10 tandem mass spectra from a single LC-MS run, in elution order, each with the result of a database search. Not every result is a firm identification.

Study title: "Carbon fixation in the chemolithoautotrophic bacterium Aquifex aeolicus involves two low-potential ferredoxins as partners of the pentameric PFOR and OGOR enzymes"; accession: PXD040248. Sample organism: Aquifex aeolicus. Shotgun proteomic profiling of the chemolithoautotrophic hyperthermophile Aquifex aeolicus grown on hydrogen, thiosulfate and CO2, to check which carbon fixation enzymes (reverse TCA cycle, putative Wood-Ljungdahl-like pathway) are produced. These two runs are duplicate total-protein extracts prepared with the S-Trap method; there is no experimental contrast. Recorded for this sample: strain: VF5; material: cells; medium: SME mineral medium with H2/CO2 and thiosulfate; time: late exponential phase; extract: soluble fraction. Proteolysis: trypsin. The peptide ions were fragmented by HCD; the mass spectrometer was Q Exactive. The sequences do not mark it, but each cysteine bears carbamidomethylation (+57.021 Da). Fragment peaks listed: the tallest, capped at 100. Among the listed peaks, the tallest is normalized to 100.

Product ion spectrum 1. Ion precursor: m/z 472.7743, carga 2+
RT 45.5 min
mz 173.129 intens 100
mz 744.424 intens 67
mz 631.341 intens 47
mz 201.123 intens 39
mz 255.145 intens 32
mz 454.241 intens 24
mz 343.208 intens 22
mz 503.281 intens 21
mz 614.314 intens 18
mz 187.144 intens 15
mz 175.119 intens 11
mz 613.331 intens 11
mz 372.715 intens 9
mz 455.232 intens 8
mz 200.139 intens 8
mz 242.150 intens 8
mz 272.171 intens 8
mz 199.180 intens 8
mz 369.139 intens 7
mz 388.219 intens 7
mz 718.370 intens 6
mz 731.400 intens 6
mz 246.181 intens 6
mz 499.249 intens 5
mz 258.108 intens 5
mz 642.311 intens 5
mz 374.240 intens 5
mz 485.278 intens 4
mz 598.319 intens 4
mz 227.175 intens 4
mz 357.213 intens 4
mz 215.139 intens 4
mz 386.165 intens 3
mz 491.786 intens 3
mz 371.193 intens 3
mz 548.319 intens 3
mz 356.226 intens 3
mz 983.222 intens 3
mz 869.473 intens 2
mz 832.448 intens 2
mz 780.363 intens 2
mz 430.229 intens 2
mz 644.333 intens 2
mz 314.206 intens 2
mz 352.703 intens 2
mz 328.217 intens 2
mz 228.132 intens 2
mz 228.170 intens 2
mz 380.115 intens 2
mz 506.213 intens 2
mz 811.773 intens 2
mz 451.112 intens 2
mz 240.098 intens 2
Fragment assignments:
246.181,y2 +VK
374.240,y3 +Q
503.281,y4 +E
631.341,y5 +Q
744.424,y6 +I
372.715,y6 2+
201.123,b2 +SL
314.206,b3 +I
228.170,y2-H2O
356.226,y3-H2O
357.213,y3-NH3
613.331,y5-H2O
614.314,y5-NH3
173.129,a2
199.180,int LI-CO
200.139,int QV-CO
227.175,int LI
228.132,int QV
240.098,int QE-H2O
242.150,int IQ
258.108,int QE
371.193,int IQE
386.165,int QEQ
499.249,int IQEQ
Possible identities:
- SLIQEQVK (99%)
Precursor mass error: +0.2 ppm
Protein match: Aspartate carbamoyltransferase catalytic subunit (pyrB, O66726)

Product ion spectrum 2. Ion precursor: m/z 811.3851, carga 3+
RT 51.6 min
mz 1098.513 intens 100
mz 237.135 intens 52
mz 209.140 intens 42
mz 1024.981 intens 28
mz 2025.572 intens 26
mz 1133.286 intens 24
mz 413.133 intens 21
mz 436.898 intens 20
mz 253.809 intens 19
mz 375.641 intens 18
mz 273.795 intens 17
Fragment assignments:
1024.981,y18 2+
1098.513,y19 2+ +F
237.135,b2 +HV
209.140,a2
Possible identities:
- HVFVCVQDRPPGHPQGSCAQR (60%)
- something unlisted (40%)

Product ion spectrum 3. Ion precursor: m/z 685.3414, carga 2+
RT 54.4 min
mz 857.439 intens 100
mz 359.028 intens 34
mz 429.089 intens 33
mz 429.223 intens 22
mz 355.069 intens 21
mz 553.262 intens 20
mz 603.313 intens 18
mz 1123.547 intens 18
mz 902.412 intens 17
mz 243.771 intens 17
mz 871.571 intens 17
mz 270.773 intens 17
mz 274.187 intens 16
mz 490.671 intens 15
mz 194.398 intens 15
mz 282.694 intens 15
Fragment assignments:
274.187,y2 +VR
857.439,y7
429.223,y7 2+
1123.547,y9 +EH
553.262,y9-H2O 2+
Possible identities:
- FVEHPEVEEVR (90%)
Precursor mass error: +0.6 ppm
Protein match: tRNA (guanine-N(7)-)-methyltransferase (trmB, O66479)

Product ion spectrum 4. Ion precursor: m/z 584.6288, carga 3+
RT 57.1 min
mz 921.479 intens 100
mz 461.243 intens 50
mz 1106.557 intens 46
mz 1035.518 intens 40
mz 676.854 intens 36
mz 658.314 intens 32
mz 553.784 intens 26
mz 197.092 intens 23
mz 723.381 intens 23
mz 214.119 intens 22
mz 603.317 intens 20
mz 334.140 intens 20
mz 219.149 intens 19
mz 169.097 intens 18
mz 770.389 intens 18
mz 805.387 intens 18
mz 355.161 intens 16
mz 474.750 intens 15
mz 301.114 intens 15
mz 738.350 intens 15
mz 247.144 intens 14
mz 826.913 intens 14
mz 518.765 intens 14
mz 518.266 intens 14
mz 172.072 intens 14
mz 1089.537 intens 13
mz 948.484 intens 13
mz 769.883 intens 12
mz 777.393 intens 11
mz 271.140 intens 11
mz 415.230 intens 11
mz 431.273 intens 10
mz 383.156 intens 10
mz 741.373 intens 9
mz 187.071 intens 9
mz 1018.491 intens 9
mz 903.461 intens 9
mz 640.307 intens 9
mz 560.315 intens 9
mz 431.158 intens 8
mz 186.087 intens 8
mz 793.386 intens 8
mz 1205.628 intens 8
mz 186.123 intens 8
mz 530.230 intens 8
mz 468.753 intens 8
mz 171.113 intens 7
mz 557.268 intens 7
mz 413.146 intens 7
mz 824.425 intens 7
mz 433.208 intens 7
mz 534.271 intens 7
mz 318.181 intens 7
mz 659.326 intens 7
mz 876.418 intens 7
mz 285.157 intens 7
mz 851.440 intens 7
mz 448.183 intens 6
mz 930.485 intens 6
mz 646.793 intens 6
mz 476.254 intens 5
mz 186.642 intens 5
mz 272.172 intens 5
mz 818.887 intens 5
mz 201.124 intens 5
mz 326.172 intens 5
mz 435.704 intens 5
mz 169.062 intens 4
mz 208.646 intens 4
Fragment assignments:
431.273,y3 +QRK
560.315,y4 +E
723.381,y5 +Y
824.425,y6 +T
921.479,y7 +P
461.243,y7 2+
1035.518,y8 +N
518.266,y8 2+
1106.557,y9 +A
553.784,y9 2+
1205.628,y10 +V
603.317,y10 2+
676.854,y11 2+ +F
741.373,y12 2+ +E
769.883,y13 2+ +G
214.119,b2 +VN
271.140,b3 +G
903.461,y7-H2O
1018.491,y8-NH3
1089.537,y9-NH3
197.092,b2-NH3
383.156,b4-NH3
530.230,b5-NH3
186.123,a2
169.062,int GE-H2O
171.113,int VA
172.072,int NG
186.087,int AN
187.071,int GE
219.149,int FV-CO
247.144,int FV
285.157,int VAN
301.114,int NGE
318.181,int FVA
334.140,int GEF
433.208,int GEFV
448.183,int NGEF
518.765,y8 2+ isotope
770.389,y13 2+ isotope
Possible identities:
- VNGEFVANPTYEQRK (99%)
Precursor mass error: +0.4 ppm
Protein match: Polyribonucleotide nucleotidyltransferase (pnp, O66593)

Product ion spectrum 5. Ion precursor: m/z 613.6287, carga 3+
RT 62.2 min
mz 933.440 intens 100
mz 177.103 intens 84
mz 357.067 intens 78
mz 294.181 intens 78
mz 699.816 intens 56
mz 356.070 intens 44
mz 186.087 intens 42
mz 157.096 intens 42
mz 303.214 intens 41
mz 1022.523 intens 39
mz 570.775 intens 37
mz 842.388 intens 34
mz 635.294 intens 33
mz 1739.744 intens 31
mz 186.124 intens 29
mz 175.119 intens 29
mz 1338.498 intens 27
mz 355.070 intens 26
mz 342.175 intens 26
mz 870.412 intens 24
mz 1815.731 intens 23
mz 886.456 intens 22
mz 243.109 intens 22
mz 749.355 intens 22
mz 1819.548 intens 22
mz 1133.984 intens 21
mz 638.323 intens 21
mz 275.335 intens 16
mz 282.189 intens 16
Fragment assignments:
175.119,y1 +R
303.214,y2 +K
638.323,y5 +GYD
842.388,y7 +GM[+15.9949]
570.775,y10 2+ +VAQ
635.294,y11 2+ +E
699.816,y12 2+ +E
749.355,y13 2+ +V
870.412,y16 2+ +GAN
157.096,b2 +VG
342.175,b4 +AN
243.109,int GAN
Possible identities:
- VGANVEEVAQGM[+15.9949]GYDKR (99%)
Precursor mass error: +0.8 ppm
Protein match: UDP-glucose 6-dehydrogenase (nsd, O66443)

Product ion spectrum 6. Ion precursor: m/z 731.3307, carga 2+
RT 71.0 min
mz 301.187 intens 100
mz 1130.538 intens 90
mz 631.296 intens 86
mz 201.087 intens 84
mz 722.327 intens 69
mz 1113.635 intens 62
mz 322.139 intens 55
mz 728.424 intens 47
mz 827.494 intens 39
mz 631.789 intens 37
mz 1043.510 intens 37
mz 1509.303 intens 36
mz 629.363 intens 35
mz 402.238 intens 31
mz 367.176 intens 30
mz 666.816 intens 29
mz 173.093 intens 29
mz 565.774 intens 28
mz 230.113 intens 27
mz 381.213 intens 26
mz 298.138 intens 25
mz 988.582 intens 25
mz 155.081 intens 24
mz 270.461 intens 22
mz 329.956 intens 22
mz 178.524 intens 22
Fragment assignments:
381.213,y3 +YAK
1043.510,y8
1130.538,y9 +S
565.774,y9 2+
631.296,y10 2+ +M
666.816,y11 2+ +A
201.087,b2 +EA
173.093,a2
722.327,prec-H2O 2+
Possible identities:
- EAMSEEFKEYAK (90%)
Precursor mass error: -1.7 ppm
Protein match: Serine hydroxymethyltransferase (glyA, O66776)

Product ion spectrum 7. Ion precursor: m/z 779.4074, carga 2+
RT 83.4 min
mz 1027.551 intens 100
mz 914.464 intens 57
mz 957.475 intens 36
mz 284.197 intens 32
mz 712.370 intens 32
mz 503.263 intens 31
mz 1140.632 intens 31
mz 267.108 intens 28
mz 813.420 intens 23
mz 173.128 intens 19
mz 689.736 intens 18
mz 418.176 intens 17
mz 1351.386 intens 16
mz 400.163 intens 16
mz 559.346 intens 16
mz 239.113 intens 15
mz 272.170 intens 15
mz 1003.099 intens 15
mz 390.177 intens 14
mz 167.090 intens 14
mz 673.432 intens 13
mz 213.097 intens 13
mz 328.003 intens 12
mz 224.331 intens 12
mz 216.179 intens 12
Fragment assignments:
272.170,y2 +PR
712.370,y8
813.420,y9 +T
914.464,y10 +T
1027.551,y11 +L
1140.632,y12 +I
418.176,b4
400.163,b4-H2O
390.177,a4
Possible identities:
- GCSLILTTGGTGPAPR (90%)
Precursor mass error: +1.4 ppm
Protein match: Molybdopterin adenylyltransferase (mog, O66472)

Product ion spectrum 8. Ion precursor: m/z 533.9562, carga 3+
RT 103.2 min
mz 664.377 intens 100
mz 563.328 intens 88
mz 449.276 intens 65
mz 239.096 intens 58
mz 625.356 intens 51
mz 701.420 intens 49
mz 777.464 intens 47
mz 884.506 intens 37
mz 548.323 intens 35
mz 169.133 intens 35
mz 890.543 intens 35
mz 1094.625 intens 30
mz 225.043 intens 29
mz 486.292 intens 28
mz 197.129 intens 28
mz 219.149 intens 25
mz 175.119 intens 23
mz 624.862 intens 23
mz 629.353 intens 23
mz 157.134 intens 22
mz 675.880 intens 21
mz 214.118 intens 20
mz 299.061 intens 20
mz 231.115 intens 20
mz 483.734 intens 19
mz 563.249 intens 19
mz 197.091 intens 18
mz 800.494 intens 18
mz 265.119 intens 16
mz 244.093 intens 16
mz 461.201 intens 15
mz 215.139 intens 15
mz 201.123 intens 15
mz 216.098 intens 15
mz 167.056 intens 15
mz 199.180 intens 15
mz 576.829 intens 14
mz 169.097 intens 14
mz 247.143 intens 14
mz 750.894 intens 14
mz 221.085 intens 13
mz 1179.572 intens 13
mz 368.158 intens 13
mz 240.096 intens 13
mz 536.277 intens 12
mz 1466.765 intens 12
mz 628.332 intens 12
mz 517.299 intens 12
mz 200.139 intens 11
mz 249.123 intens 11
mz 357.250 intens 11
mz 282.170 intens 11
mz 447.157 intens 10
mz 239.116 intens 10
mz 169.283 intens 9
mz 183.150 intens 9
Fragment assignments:
563.328,y4
282.170,y4 2+
664.377,y5 +T
777.464,y6 +I
890.543,y7 +L
1094.625,y9 +GF
629.353,y10 2+ +Y
750.894,y12 2+ +NE
214.118,b2 +VN
563.249,b5 +EYG
197.091,b2-NH3
368.158,int YGF
Possible identities:
- VNEYGFLITPYRK (99%)
Precursor mass error: +0.7 ppm
Protein match: DNA-directed RNA polymerase subunit beta (rpoB, O67762)

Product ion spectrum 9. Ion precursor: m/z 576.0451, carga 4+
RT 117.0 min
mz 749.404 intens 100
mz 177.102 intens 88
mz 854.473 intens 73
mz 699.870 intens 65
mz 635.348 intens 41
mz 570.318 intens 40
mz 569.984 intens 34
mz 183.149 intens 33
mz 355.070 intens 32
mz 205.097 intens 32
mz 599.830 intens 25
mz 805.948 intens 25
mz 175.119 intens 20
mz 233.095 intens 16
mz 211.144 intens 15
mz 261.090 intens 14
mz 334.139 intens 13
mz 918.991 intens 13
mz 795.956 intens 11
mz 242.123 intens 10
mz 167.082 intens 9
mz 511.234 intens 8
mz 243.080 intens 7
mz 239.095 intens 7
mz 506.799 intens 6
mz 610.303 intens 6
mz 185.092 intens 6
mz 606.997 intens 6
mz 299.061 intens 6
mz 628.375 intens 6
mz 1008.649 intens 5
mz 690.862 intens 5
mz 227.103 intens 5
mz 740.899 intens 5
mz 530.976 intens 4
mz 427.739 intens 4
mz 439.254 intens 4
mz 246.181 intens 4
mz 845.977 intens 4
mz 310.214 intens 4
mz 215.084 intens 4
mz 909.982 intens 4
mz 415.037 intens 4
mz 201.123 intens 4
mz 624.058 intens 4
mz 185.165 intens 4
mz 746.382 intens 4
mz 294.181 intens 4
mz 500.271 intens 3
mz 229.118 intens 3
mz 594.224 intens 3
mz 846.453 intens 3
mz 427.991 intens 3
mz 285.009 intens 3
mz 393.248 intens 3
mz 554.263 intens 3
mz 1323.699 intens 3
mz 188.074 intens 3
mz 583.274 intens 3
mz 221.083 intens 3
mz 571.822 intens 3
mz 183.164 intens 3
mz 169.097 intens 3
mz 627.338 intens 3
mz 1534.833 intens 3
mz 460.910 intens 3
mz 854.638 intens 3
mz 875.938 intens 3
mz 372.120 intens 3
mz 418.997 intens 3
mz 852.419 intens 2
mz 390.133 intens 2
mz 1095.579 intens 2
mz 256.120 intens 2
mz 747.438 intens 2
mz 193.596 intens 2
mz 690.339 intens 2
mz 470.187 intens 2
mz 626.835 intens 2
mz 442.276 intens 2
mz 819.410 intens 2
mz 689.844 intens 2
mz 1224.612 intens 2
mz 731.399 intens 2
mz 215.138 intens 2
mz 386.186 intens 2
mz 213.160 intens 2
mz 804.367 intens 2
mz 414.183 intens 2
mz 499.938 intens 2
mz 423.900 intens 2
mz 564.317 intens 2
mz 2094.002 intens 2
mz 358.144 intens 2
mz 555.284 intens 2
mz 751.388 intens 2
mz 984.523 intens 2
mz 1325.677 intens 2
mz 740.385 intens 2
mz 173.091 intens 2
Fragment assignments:
175.119,y1 +R
628.375,y5
442.276,y7 2+ +RV
506.799,y8 2+ +E
599.830,y10 2+ +GE
635.348,y11 2+ +A
423.900,y11 3+
699.870,y12 2+ +E
749.404,y13 2+ +V
499.938,y13 3+
805.948,y14 2+ +I
854.473,y15 2+ +P
569.984,y15 3+
918.991,y16 2+ +E
984.523,y17 2+ +M
205.097,b2 +GF
334.139,b3 +E
594.224,b5 +ME
804.367,b7 +PI
626.835,y11-NH3 2+
690.862,y12-H2O 2+
909.982,y16-H2O 2+
177.102,a2
183.149,int PI-CO
185.165,int IV-CO
201.123,int VE-CO
211.144,int PI
213.160,int IV
227.103,int EP
229.118,int VE
233.095,int EM-CO
243.080,int EM-H2O
261.090,int EM
310.214,int PIV
358.144,int MEP
372.120,int EME-H2O
390.133,int EME
439.254,int EPIV
500.271,y13 3+ isotope
570.318,y15 3+ isotope
627.338,y11-NH3 2+ isotope
Possible identities:
- GFEMEPIVEAGEERVPLKDR (99%)
Precursor mass error: +1.8 ppm
Protein match: DNA-directed RNA polymerase subunit beta' (rpoC, O67763)

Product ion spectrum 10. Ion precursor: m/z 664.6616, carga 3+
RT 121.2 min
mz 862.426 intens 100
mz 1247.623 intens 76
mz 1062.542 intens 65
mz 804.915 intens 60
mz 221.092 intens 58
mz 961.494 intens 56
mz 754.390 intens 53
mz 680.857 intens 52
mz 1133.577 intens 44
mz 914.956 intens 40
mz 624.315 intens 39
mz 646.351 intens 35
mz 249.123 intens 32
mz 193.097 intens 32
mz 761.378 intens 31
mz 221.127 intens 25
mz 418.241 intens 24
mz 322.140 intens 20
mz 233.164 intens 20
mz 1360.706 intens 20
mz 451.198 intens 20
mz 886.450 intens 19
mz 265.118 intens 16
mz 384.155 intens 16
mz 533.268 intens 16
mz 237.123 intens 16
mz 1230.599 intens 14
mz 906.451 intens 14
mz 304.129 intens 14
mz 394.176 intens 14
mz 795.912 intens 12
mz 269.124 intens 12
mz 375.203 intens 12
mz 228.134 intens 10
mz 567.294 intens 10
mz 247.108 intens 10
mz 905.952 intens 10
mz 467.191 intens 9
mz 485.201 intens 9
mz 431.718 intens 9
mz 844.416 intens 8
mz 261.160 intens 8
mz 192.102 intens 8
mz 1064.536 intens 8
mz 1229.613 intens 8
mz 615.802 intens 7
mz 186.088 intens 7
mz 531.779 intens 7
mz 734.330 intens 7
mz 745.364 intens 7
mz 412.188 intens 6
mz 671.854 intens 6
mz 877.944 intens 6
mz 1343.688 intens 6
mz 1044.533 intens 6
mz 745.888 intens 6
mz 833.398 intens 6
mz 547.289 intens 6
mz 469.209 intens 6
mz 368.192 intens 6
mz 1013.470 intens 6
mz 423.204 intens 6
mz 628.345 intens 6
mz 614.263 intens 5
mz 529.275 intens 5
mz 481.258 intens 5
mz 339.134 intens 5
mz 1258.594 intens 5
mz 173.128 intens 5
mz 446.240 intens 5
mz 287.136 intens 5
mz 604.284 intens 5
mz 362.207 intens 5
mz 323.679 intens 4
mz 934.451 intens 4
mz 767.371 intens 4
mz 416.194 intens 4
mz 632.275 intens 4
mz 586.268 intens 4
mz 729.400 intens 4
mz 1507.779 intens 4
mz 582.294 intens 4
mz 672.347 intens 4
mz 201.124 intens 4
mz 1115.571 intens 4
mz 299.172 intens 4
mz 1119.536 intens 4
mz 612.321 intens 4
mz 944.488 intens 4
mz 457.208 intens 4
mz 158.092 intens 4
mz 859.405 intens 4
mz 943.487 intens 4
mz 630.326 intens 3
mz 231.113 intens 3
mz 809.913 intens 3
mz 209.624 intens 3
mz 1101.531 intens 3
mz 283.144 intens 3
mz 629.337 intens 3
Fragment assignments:
418.241,y3 +RDK
209.624,y3 2+
533.268,y4 +D
646.351,y5 +I
323.679,y5 2+
761.378,y6 +D
862.426,y7 +T
431.718,y7 2+
961.494,y8 +V
1062.542,y9 +T
531.779,y9 2+
1133.577,y10 +A
567.294,y10 2+
1247.623,y11 +N
624.315,y11 2+
1360.706,y12 +I
680.857,y12 2+
1507.779,y13 +F
754.390,y13 2+
804.915,y14 2+ +T
886.450,y15 2+ +Y
914.956,y16 2+ +G
221.092,b2 +YG
384.155,b3 +Y
485.201,b4 +T
632.275,b5 +F
859.405,b7 +IN
628.345,y5-H2O
844.416,y7-H2O
423.204,y7-NH3 2+
943.487,y8-H2O
1044.533,y9-H2O
1115.571,y10-H2O
1229.613,y11-H2O
1230.599,y11-NH3
615.802,y11-NH3 2+
1343.688,y12-NH3
671.854,y12-H2O 2+
672.347,y12-NH3 2+
795.912,y14-H2O 2+
905.952,y16-H2O 2+
906.451,y16-NH3 2+
467.191,b4-H2O
614.263,b5-H2O
1013.470,b9-H2O
193.097,a2
457.208,a4
158.092,int NA-CO
173.128,int TV-CO
186.088,int NA
201.124,int TV
221.127,int TF-CO
228.134,int IN
231.113,int TF-H2O
233.164,int FI-CO
237.123,int YT-CO
247.108,int YT-H2O
249.123,int TF
261.160,int FI
265.118,int YT
269.124,int NAT-H2O
287.136,int NAT
299.172,int INA
304.129,int GYT-H2O
322.140,int GYT
362.207,int TFI
375.203,int FIN
394.176,int YTF-H2O
412.188,int YTF
446.240,int FINA
469.209,int GYTF
944.488,y8-H2O isotope
Possible identities:
- YGYTFINATVTDIDRDK (99%)
Precursor mass error: -0.3 ppm
Protein match: Flavocytochrome C sulfide dehydrogenase (dhsU, O66598)